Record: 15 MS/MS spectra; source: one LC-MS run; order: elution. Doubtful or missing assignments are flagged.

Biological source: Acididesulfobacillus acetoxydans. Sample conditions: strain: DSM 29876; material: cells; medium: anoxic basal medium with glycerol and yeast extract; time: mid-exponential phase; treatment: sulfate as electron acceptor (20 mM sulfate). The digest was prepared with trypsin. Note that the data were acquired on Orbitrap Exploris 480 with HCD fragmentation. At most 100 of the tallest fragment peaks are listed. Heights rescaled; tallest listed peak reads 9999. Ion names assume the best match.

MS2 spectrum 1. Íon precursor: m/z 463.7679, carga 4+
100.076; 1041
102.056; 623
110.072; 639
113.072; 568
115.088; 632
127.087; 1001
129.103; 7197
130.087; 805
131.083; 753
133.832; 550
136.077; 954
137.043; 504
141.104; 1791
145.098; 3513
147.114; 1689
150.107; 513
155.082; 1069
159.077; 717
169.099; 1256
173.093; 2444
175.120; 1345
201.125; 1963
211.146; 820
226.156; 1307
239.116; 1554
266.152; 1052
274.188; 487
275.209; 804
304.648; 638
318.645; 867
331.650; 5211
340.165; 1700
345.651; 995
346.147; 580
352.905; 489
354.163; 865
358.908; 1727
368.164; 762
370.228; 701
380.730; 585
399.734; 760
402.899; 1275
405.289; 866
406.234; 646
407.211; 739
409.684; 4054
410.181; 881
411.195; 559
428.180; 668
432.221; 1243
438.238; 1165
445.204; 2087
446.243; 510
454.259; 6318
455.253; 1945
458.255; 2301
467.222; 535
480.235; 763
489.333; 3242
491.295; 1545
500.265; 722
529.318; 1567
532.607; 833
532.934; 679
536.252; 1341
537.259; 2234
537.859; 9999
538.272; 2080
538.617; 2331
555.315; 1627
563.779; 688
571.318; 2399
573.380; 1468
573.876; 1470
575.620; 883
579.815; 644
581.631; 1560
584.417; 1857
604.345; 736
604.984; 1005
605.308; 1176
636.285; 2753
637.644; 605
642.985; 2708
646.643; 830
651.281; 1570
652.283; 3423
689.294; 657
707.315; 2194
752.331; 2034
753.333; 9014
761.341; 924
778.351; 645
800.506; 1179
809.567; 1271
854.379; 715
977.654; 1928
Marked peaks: 537.859 y10(2+), 129.103 y1-18, 489.333 y9(2+), 636.285 b6, 707.315 b7, 977.654 y9, 584.417 y5, 358.908 y10(3+), 340.165 b3, 147.114 y1, 239.116 b2, 573.380 y11(2+), 809.567 y7, 266.152 int APP, 345.651 b7-17(2+), 761.341 b8-17, 318.645 b6(2+), 405.289 y7(2+), 354.163 b7(2+), 130.087 y1-17, 275.209 y2, 689.294 b7-18, 778.351 b8, 110.072 immonium H, 411.195 b4
Assignment: THTAN(-17.03)QAAPPAPKPIVKK
How sure: toss-up, 45%
Close rivals: THTANQ(-17.03)AAPPAPKPIVKK (long shot, 30%)
The fragments leave the site open.

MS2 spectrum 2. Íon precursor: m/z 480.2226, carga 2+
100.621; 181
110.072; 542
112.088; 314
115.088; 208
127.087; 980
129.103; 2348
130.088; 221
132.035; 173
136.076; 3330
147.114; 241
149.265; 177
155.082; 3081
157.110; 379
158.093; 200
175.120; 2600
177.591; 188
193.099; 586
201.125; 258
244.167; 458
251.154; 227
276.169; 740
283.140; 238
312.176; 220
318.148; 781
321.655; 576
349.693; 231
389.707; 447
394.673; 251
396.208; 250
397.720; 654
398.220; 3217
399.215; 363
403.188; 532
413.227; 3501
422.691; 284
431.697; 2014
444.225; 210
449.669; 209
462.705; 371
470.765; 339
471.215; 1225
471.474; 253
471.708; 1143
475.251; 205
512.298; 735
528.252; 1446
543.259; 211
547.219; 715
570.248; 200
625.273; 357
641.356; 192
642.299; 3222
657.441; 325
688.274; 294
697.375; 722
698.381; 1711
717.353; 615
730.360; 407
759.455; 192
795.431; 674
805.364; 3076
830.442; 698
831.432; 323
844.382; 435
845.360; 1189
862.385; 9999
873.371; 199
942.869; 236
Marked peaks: 862.385 y7, 413.227 y3, 136.076 immonium Y, 642.299 y5, 155.082 b2, 805.364 y6, 175.120 y1, 431.697 y7(2+), 528.252 y4, 471.215 p-18(2+), 845.360 y7-17, 471.708 p-17(2+), 127.087 a2, 318.148 b3, 276.169 y2, 547.219 b5, 321.655 y5(2+), 110.072 immonium H, 403.188 y6(2+), 844.382 y7-18, 157.110 y1-18, 625.273 y5-17, 112.088 immonium R-17, 422.691 y7-18(2+), 394.673 y6-17(2+), 158.093 y1-17
Assignment: PGYNDHTR
How sure: near certain, 99%
Close rivals: none
Modifications: none; Precursor error: +5.2 ppm; Intensity explained: 68%; Bond coverage: 7 of 7; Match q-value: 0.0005; From protein: Catalase (DEACI_1296, A0A8S0VWA6)

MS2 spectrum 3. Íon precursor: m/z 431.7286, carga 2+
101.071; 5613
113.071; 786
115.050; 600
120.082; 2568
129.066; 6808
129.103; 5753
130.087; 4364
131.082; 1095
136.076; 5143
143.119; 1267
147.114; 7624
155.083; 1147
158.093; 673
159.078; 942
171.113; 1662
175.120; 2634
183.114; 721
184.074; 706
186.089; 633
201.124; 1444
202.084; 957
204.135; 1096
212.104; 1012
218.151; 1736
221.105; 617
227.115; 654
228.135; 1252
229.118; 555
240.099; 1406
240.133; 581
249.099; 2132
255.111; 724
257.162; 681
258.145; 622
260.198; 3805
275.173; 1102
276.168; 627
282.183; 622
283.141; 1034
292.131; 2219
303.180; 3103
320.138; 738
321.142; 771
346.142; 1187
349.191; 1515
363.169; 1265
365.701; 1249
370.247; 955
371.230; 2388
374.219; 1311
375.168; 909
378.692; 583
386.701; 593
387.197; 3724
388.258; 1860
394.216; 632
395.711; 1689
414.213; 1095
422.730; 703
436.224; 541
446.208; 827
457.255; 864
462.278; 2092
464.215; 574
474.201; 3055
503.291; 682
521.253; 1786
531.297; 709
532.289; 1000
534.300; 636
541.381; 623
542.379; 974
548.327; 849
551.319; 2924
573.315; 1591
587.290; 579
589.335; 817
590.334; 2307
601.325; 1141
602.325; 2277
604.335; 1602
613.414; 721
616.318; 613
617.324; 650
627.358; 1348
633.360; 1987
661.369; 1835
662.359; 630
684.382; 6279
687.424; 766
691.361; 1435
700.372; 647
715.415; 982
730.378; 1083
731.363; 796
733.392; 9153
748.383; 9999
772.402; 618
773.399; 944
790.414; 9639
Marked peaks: 147.114 y1, 129.103 y1-18, 101.071 immonium Q, 130.087 y1-17, 590.334 y5, 462.278 y4, 661.369 y6, 218.151 y2, 573.315 y5-17, 349.191 y3, 201.124 y2-17, 365.701 y7-18(2+), 202.084 b3, 255.111 b4-18, 184.074 b3-18, 394.216 y8-18(2+), 115.050 b2
Assignment: GGSAQLMAK
How sure: near certain, 99%
Close rivals: none
Modifications: none; Precursor error: +5.6 ppm; Intensity explained: 23%; Bond coverage: 7 of 8; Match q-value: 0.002; From protein: Large ribosomal subunit protein uL2 (rplB, A0A8S0WLR4)

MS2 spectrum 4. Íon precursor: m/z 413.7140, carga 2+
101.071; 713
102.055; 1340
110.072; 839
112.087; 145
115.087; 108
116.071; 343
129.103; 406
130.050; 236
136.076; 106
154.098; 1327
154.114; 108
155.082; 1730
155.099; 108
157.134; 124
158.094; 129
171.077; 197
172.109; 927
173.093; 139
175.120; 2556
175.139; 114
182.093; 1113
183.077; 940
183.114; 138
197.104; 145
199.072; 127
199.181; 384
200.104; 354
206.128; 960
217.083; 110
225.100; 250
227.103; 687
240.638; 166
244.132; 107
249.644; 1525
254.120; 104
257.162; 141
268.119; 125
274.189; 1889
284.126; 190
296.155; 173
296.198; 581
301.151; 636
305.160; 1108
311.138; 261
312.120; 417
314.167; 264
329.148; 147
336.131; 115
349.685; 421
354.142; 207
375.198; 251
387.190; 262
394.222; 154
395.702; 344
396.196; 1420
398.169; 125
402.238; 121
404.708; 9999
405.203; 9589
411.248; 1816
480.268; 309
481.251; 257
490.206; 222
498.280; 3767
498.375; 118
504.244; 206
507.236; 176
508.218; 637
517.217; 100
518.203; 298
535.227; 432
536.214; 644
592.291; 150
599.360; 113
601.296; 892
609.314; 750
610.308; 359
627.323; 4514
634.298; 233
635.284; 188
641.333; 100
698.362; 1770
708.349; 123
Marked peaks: 404.708 p-18(2+), 405.203 p-17(2+), 627.323 y5, 498.280 y4, 175.120 y1, 274.189 y2, 411.248 y3, 698.362 y6, 249.644 y4(2+), 102.055 immonium E, 182.093 b2-18, 305.160 y5-18(2+), 183.077 b2-17, 172.109 a2, 110.072 immonium H, 609.314 y5-18, 101.071 a1, 536.214 b5-17, 301.151 a3, 535.227 b5-18, 349.685 y6(2+), 312.120 b3-17, 200.104 b2, 480.268 y4-18, 314.167 y5(2+), 311.138 b3-18, 481.251 y4-17, 225.100 int SH, 634.298 b6-18, 354.142 int ESH, 635.284 b6-17, 240.638 y4-18(2+), 394.222 y3-17, 329.148 b3, 197.104 int SH-28, 112.087 immonium R-17, 257.162 y2-17, 158.094 y1-17, 199.072 int ES-18, 398.169 b4-18, 268.119 b5-18(2+), 336.131 int ESH-18, 217.083 int ES
Assignment: QAESHVR
How sure: near certain, 99%
Close rivals: none
Modifications: none; Precursor error: +5.0 ppm; Intensity explained: 78%; Bond coverage: 6 of 6; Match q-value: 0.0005; From protein: Adenylyl-sulfate reductase (DEACI_0465, A0A8S0XAH9)

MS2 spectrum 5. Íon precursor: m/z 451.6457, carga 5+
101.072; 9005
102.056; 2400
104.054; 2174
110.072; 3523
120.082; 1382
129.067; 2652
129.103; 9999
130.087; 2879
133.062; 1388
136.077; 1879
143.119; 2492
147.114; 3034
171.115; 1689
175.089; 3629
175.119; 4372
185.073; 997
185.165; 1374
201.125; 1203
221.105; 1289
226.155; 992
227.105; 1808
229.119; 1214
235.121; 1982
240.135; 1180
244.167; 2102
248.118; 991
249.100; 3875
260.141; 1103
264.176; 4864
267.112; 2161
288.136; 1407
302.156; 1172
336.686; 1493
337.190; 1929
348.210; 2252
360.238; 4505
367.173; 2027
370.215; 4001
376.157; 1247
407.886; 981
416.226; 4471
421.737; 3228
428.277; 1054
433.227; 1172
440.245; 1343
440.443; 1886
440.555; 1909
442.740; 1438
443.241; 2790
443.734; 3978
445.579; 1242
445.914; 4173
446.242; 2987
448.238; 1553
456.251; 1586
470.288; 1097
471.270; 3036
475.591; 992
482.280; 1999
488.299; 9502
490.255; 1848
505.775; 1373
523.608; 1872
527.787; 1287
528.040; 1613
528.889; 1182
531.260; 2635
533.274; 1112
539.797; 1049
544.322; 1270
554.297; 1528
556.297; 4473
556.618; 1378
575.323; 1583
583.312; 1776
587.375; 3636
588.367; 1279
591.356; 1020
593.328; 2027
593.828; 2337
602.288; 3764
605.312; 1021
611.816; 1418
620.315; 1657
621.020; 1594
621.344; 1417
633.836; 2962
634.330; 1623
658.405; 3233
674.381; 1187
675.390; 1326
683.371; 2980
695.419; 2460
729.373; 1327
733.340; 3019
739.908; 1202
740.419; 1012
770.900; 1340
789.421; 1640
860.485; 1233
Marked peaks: 488.299 y4, 101.072 a2, 360.238 y3, 175.119 y1, 110.072 immonium H, 658.405 y6, 471.270 y4-17, 129.067 b2, 102.056 immonium E, 593.828 y10(2+) isotope, 593.328 y10(2+), 440.443 y19(5+) isotope, 448.238 p-17(5+), 556.618 b15(3+), 440.245 y19(5+), 860.485 y7, 470.288 y4-18
Assignment: GAEHPHLAQKPEVW(+15.99)AVQGKR
How sure: toss-up, 40%
Close rivals: none

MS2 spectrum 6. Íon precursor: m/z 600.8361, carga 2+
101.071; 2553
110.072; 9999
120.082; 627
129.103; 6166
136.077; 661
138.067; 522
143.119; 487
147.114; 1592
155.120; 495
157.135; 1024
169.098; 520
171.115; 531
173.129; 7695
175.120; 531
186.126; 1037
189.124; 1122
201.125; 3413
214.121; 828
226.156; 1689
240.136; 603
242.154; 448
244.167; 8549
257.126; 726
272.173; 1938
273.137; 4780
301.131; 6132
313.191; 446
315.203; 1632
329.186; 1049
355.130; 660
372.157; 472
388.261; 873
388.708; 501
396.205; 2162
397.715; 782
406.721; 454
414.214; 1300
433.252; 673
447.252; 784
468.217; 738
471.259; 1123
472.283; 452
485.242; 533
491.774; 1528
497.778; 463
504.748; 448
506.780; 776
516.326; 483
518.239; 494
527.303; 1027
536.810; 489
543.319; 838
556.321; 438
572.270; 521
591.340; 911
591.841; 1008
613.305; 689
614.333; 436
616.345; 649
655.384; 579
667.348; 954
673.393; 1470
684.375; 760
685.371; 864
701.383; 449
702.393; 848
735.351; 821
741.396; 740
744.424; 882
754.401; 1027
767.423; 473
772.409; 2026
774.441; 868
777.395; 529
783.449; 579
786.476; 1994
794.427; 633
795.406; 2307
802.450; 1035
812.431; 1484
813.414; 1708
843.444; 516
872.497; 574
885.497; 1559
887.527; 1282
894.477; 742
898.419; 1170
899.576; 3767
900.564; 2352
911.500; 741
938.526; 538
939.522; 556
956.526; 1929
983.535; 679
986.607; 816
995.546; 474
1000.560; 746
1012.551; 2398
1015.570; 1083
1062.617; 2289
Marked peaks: 173.129 a2, 201.125 b2, 101.071 immonium Q, 1012.551 b9, 795.406 b7-18, 813.414 b7, 315.203 y6(2+), 491.774 y9-18(2+), 471.259 b8(2+), 189.124 y2, 329.186 b3, 591.841 p-18(2+), 667.348 b6-18, 744.424 y7, 388.261 y4, 506.780 b9(2+), 1000.560 y9, 983.535 y9-17, 872.497 y8, 485.242 int QQDL, 171.115 y2-18, 572.270 b5, 516.326 y5, 372.157 int QQD, 497.778 b9-18(2+), 242.154 y3-18, 556.321 b10(2+)
Assignment: TVQQDLQKAVA
How sure: near certain, 99%
Close rivals: none
Modifications: none; Precursor error: +5.5 ppm; Intensity explained: 27%; Bond coverage: 9 of 10; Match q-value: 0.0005; From protein: Ferritin-related protein (DEACI_2402, A0A8S0WP70)

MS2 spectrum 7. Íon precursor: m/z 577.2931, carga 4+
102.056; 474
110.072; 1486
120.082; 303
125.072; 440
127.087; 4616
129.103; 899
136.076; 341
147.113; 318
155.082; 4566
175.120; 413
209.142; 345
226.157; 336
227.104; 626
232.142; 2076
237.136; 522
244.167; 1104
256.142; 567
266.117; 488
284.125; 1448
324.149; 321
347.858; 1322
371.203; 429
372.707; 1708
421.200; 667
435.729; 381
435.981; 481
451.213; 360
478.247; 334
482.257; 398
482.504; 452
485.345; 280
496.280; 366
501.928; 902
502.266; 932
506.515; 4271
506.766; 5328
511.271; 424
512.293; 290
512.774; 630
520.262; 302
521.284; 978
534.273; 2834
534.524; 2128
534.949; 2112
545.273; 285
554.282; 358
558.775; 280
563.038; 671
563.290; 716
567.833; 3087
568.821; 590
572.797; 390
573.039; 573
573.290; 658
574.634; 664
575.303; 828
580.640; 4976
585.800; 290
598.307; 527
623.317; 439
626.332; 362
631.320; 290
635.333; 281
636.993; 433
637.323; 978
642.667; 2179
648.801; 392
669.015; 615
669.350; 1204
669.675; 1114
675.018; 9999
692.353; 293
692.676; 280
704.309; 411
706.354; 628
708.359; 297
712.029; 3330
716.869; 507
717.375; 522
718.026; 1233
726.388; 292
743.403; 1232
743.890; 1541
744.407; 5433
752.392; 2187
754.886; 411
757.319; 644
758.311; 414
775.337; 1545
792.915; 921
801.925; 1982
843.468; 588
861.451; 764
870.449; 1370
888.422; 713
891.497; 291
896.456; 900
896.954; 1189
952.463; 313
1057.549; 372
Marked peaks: 675.018 y17(3+), 506.766 y17(4+) isotope, 580.640 y15(3+), 127.087 a2, 155.082 b2, 506.515 y17(4+), 752.392 y13(2+), 642.667 y16(3+), 534.949 y14(3+), 232.142 y2, 801.925 y14(2+), 110.072 immonium H, 284.125 b3, 870.449 y15(2+), 347.858 y9(3+), 718.026 y18(3+), 521.284 y9(2+), 502.266 y13(3+) isotope, 792.915 y14-18(2+), 501.928 y13(3+), 861.451 y15-18(2+), 563.290 y19(4+) isotope, 563.038 y19(4+), 421.200 int PWH, 573.290 p-17(4+) isotope, 512.774 y9-17(2+), 227.104 int PE, 573.039 p-17(4+), 237.136 int HV, 717.375 y12(2+) isotope, 716.869 y12(2+), 266.117 b3-18, 102.056 immonium E, 175.120 y1, 704.309 b6, 572.797 p-18(4+), 626.332 y11-18(2+), 209.142 int HV-28, 136.076 immonium Y, 478.247 y12(3+), 324.149 int WH, 708.359 y12-17(2+), 692.353 b18(3+), 585.800 y10(2+), 545.273 y5, 635.333 y11(2+)
Assignment: GPEPWHVAYVEPSRRPTDGR
How sure: near certain, 99%
Close rivals: none
Modifications: none; Precursor error: +3.5 ppm; Intensity explained: 59%; Bond coverage: 14 of 19; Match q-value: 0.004; From protein: Glycine--tRNA ligase alpha subunit (glyQ, A0A8S0WRR2)

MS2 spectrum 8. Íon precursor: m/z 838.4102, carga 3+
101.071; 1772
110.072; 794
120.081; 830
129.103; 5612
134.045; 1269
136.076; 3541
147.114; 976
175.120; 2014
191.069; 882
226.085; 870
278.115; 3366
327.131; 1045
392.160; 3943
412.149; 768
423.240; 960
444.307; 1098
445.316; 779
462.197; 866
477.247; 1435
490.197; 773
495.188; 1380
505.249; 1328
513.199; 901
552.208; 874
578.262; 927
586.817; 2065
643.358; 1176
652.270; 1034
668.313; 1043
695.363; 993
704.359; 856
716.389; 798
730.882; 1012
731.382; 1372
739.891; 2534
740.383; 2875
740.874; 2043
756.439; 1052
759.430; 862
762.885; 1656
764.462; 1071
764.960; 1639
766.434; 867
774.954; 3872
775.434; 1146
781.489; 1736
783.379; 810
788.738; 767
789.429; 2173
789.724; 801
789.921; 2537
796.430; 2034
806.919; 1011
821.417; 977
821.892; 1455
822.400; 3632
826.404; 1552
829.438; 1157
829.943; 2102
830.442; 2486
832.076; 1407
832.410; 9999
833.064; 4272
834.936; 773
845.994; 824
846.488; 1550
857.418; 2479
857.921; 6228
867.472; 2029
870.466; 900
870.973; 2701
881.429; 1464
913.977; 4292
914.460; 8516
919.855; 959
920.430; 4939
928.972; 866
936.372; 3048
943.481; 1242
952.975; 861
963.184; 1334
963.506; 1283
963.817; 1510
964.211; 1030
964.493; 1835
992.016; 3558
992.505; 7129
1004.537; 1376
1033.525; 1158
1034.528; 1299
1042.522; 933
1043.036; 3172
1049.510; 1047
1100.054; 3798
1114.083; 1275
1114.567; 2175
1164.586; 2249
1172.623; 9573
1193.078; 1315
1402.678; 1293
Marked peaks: 832.410 p-18(3+), 914.460 y15(2+), 992.505 y17(2+), 857.921 y14(2+), 1100.054 y19(2+), 822.400 y13(2+), 136.076 immonium Y, 1043.036 y18(2+), 1164.586 y20(2+), 789.429 y6, 740.874 y12(2+), 175.120 y1, 101.071 a1, 1193.078 y21(2+), 1034.528 y18-17(2+), 1033.525 b10, 444.307 y3, 1049.510 y8-17, 668.313 b7-18, 513.199 b5-17, 412.149 b4-17
Assignment: QGENTGVLAYN(+0.98)GELYNTEDLRR
How sure: toss-up, 60%
Close rivals: QGENTGVLAYNGELYN(+0.98)TEDLRR (long shot, 15%)
The fragments leave the site open.

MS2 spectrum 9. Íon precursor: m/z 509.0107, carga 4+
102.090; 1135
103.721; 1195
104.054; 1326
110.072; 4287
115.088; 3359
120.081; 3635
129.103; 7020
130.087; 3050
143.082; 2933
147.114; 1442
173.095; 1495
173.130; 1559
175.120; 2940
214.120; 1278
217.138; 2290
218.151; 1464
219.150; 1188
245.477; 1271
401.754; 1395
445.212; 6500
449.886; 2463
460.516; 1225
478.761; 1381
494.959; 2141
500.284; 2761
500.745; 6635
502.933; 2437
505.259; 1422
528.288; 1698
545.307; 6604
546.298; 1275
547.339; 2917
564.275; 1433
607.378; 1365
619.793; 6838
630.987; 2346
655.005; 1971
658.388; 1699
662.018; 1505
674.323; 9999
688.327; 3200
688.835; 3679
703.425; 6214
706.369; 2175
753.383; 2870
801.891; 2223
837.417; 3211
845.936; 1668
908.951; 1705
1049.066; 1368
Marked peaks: 129.103 y1-18, 545.307 y6, 110.072 immonium H, 688.835 b13(2+) isotope, 115.088 a2, 688.327 b13(2+), 130.087 y1-17, 143.082 b2, 630.987 y18(3+), 801.891 b16(2+), 658.388 y7, 218.151 y2, 147.114 y1, 214.120 b3
Assignment: AAAESVGLPLYQHLGGVNAK and a calcium ion in place of two protons (+37.947 Da), position not fixed by the fragments
How sure: toss-up, 40%
Close rivals: none

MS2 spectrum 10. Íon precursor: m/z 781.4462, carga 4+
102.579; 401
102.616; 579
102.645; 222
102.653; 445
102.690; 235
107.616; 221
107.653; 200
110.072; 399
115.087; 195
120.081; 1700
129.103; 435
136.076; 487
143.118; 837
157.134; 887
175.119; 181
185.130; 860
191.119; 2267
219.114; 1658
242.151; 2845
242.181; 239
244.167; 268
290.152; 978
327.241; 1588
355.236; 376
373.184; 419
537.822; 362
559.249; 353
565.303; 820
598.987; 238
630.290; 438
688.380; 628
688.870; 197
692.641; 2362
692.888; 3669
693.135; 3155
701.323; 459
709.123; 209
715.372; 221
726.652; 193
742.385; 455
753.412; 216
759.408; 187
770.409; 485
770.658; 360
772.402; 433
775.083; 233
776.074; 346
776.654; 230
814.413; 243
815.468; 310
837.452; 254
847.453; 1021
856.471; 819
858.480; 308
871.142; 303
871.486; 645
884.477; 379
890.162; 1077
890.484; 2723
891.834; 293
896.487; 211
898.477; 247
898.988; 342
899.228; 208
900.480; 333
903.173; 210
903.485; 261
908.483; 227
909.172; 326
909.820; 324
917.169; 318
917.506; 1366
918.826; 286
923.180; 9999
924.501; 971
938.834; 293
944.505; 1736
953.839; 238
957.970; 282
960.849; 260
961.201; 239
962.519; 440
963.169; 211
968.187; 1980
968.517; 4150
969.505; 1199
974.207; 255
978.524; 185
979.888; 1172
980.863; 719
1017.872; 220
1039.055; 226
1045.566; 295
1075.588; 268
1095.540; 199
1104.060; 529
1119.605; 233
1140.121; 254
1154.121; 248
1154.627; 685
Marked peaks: 923.180 y24(3+), 242.151 b3, 327.241 a4, 979.888 y26(3+), 847.453 y14(2+), 157.134 a2, 185.130 b2, 565.303 y14(3+), 136.076 immonium Y, 742.385 y12(2+), 355.236 b4, 815.468 y21(3+), 858.480 y22(3+), 598.987 y15(3+), 175.119 y1
Assignment: ALGIPPEIRVPALTPLGYPNQERNPRPR with an M+1 precursor
How sure: likely, 75%
Close rivals: none

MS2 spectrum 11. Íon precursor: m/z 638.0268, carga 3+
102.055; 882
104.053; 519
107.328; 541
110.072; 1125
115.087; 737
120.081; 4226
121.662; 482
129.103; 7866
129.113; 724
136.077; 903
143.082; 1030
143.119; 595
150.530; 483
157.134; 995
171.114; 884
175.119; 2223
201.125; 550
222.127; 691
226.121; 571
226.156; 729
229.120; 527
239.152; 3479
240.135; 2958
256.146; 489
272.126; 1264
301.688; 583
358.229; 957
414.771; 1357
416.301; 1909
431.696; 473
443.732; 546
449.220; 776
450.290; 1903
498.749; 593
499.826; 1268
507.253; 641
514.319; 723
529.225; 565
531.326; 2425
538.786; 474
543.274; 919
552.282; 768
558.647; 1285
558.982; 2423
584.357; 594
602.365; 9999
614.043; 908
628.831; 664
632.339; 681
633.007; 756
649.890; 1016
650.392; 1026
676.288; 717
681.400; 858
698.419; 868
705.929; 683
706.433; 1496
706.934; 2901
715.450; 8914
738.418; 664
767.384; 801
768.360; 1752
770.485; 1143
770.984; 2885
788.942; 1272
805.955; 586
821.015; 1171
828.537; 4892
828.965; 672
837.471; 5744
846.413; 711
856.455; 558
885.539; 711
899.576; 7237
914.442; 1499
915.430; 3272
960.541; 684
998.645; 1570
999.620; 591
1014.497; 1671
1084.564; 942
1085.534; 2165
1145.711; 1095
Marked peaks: -
Assignment: no reliable match

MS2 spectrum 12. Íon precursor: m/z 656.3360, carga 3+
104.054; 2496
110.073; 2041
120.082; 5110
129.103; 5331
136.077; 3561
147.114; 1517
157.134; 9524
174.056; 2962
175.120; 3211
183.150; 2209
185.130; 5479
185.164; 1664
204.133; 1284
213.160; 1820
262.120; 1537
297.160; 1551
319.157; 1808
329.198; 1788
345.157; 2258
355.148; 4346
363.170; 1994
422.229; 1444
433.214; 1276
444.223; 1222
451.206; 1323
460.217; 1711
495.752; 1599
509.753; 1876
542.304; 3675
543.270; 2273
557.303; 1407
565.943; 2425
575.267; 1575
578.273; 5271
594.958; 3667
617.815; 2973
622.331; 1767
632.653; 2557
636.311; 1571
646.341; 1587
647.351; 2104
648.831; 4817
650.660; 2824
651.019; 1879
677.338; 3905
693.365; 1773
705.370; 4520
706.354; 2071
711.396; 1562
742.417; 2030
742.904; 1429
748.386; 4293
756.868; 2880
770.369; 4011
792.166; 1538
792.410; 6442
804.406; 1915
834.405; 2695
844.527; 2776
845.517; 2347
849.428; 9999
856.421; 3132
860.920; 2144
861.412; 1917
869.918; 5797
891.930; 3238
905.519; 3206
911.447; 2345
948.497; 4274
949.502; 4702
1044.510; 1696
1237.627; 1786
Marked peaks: 157.134 a2, 185.130 b2, 949.502 y8, 705.370 y6, 948.497 y17(2+), 542.304 y5, 594.958 y16(3+), 136.077 immonium Y, 891.930 y16(2+), 175.120 y1, 856.421 y15(2+), 756.868 y13(2+), 650.660 p-17(3+), 632.653 y17(3+), 104.054 immonium M, 706.354 y12(2+), 329.198 y3
Assignment: ALAQATDLPVMLYNVPGR with a potassium ion in place of a proton (+37.956 Da); the site is not settled
How sure: very likely, 90%
Close rivals: none
From protein: 4-hydroxy-tetrahydrodipicolinate synthase (dapA, A0A8S0X6H2)

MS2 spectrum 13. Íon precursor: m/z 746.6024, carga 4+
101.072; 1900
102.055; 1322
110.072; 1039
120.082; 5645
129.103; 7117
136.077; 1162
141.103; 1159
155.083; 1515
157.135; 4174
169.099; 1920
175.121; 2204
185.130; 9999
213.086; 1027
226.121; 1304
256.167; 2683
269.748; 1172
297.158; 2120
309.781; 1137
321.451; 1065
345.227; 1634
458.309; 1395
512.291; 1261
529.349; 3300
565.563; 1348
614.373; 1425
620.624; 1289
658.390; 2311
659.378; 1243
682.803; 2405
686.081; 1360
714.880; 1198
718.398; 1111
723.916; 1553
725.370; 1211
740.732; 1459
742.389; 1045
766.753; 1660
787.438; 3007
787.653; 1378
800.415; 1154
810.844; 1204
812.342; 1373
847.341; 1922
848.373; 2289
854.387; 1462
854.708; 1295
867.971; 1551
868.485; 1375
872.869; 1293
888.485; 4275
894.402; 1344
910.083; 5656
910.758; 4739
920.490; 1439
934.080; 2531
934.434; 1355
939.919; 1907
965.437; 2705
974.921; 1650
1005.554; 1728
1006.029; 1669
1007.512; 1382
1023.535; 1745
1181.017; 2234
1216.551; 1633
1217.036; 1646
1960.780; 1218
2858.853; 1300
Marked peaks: 185.130 b2, 120.082 immonium F, 888.485 y8, 157.135 a2, 529.349 y5, 787.438 y7, 965.437 y19(2+), 256.167 b3, 658.390 y6, 1181.017 y24(2+), 175.121 y1, 297.158 int PAQ, 101.072 immonium Q, 345.227 y3, 1216.551 y25(2+), 458.309 y4, 894.402 y17(2+), 102.055 immonium E
Assignment: LAAPAQASGESAAAAEDAAGEAFTEEALGLR, carrying a potassium ion in place of a proton (+37.956 Da) at an undetermined site
How sure: toss-up, 40%
Close rivals: none

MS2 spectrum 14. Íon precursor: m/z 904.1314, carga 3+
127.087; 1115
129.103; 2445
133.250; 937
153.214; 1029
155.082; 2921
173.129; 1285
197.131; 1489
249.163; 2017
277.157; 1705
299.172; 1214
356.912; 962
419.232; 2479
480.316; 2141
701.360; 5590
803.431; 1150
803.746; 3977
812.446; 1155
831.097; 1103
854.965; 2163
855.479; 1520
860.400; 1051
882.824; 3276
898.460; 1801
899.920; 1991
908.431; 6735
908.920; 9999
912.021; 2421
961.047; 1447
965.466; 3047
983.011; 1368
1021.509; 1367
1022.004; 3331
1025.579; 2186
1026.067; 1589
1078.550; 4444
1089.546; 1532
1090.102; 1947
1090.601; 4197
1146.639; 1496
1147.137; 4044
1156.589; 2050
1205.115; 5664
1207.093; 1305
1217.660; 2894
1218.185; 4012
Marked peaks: -
Assignment: unidentified

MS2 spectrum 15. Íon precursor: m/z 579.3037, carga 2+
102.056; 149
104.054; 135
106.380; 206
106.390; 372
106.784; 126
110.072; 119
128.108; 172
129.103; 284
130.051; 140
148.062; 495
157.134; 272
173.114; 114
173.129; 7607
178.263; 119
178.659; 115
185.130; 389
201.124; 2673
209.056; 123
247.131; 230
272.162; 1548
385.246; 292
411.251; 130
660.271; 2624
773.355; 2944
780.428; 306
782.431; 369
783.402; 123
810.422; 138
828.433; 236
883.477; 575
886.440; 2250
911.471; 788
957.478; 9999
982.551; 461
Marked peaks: -
Assignment: unassigned